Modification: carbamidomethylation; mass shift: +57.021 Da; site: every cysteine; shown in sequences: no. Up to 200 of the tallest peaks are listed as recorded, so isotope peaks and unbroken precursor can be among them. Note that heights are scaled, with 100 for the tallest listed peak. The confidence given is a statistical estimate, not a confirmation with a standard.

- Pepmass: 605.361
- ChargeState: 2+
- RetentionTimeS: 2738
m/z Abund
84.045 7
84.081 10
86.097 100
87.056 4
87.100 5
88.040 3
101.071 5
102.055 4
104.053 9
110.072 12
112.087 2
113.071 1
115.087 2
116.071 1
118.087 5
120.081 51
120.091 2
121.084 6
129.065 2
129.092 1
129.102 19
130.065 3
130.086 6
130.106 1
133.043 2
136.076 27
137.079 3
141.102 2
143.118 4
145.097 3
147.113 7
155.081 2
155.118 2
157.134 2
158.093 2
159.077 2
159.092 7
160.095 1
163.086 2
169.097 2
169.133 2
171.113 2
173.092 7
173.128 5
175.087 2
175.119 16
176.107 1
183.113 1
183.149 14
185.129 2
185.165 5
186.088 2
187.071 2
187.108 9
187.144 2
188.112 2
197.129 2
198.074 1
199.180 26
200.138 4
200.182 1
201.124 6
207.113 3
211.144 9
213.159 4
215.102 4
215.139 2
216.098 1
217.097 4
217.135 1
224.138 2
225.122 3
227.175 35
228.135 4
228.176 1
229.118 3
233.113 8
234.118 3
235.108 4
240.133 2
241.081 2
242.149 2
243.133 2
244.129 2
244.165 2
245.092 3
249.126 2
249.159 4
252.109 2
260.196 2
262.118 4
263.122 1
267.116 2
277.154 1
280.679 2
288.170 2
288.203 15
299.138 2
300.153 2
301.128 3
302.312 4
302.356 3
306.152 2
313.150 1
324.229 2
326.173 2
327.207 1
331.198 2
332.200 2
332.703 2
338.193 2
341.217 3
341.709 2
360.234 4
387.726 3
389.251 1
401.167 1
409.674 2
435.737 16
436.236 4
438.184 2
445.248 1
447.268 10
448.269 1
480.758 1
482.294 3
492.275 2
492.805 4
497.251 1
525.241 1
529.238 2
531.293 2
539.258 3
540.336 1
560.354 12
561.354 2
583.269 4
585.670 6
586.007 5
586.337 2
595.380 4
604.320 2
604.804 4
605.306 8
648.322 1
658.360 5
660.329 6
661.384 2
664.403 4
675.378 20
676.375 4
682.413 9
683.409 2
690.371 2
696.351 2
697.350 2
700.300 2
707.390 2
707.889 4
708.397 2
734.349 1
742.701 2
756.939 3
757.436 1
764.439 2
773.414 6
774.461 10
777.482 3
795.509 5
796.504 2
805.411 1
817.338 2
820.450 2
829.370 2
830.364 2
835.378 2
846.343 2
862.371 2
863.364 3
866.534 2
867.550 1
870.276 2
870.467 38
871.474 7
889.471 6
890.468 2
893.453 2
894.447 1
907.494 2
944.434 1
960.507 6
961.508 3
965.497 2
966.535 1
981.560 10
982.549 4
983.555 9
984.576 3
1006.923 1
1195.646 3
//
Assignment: ILLPLEQDLR
Chance of being right: 99%
PTMs: none
Elemental formula: C55H96N14O16
Calculated mass: 1208.7129 Da
Measured neutral mass: 1208.707 Da
Fragment assignments: 84.05 is imm. E-H2O, 86.10 is imm. L/I, 87.10 is imm. L/I iso1, 88.04 is imm. D, 101.07 is imm. Q, 102.06 is imm. E, 112.09 is imm. R-NH3, 158.09 is y1-NH3, 175.12 is y1, 199.18 is a2, 200.18 is a2 iso1, 227.18 is b2, 228.18 is b2 iso1, 288.20 is y2, 324.23 is internal-LLP, 435.74 is y7^2, 436.24 is y7^2 iso1, 492.28 is y8^2, 531.29 is y4, 583.27 is internal-PLEQD, 660.33 is y5, 696.35 is internal-PLEQDL, 773.41 is y6, 870.47 is y7, 871.47 is y7 iso1, 966.54 is y8-NH3, 983.56 is y8

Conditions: Species sampled: Giardia duodenalis assemblage B. Experimental condition: strain: WBC6; material: trophozoites; genotype: wild type (untransfected); medium: modified TYI-S-33. Cleavage enzyme: trypsin. Fragmentation was carried out by HCD, with Q Exactive HF as the instrument.